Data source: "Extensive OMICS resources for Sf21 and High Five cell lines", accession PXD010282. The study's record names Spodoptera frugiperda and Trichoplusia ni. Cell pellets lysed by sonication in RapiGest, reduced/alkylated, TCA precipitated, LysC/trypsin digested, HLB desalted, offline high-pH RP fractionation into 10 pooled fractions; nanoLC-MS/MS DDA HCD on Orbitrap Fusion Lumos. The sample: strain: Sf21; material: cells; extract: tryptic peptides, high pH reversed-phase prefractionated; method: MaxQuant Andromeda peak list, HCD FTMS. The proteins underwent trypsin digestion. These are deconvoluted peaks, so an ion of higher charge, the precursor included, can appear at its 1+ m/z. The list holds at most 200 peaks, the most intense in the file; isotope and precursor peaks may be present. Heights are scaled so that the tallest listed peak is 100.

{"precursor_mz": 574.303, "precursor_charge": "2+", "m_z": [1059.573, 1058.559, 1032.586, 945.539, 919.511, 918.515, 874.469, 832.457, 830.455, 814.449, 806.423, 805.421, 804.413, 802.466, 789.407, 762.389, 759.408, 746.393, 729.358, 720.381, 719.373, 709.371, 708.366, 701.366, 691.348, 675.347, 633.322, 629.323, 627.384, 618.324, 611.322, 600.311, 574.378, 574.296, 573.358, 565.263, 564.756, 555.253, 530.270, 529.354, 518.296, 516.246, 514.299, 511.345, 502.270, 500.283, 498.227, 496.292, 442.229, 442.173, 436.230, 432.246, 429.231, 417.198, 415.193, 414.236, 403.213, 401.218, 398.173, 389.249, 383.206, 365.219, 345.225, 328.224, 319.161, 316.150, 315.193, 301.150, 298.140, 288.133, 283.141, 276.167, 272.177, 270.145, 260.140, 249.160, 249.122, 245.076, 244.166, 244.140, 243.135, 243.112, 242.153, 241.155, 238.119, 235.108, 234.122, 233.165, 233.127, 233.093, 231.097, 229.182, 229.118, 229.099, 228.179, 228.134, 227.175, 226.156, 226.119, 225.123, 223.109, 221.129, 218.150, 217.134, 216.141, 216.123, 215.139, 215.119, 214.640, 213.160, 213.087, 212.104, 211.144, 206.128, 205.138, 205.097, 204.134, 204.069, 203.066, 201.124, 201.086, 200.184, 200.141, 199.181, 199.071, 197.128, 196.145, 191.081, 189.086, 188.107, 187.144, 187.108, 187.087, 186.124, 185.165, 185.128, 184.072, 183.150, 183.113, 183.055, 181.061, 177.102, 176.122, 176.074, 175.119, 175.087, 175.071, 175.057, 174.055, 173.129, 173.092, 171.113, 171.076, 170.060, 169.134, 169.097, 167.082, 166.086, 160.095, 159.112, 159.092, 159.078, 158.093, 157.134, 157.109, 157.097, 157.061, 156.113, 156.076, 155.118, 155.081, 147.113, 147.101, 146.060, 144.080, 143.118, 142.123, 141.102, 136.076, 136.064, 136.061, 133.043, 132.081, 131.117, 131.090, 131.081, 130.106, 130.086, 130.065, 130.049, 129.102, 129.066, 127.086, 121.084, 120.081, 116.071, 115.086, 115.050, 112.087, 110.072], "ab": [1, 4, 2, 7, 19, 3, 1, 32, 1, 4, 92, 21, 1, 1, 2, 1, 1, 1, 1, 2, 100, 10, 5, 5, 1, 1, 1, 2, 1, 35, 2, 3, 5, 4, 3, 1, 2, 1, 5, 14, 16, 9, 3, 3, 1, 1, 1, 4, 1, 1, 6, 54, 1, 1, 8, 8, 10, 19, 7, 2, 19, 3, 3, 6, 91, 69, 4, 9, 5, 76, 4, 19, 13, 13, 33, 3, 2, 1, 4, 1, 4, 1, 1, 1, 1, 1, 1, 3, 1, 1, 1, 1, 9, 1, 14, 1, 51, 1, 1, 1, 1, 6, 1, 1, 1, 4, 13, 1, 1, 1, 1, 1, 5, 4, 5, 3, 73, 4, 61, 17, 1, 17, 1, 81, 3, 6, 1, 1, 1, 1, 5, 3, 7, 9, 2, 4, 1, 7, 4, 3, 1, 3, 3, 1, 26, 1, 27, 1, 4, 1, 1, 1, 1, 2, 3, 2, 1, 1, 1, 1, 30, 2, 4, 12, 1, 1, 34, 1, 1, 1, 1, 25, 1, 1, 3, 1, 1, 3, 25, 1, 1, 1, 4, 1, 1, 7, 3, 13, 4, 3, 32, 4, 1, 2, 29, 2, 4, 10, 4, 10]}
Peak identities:
129.102,y1-H2O+
130.086,y1-NH3+
131.090,y1-NH3+ M+1
147.113,y1+
159.092,immonium W
160.095,immonium W M+1
175.071,a2+
176.074,a2+ M+1
186.124,y2-H2O+
187.108,y2-NH3+
187.144,internal IT-CO
197.128,internal IT-H2O
199.181,internal LI-CO
200.184,internal LI-CO M+1
201.124,internal DL-CO
203.066,b2+
204.069,b2+ M+1
204.134,y2+
205.138,y2+ M+1
215.139,internal IT
216.141,internal IT M+1
227.175,internal LI
228.179,internal LI M+1
229.118,internal DL
229.182,internal LI M+2
260.140,internal TW-CO
288.133,internal TW
298.140,b3-H2O+
301.150,y3-H2O+
316.150,b3+
319.161,y3+
328.224,internal LIT
383.206,internal ITW-H2O
401.218,internal ITW
414.236,y4-H2O+
429.231,b4+
432.246,y4+
514.299,internal LITW
516.246,internal TWID
600.311,y5-H2O+
618.324,y5+
701.366,y6-H2O+
719.373,y6+
720.381,y6+ M+1
814.449,y7-H2O+
832.457,y7+
945.539,y8+
Ranking: {"SDLITWIDGK": "secure"}
Modified residues: none
Formula: C52H82N12O17
Calculated monoisotopic mass: 1146.5921 Da
Backbone bonds with an ion: 8 of 9
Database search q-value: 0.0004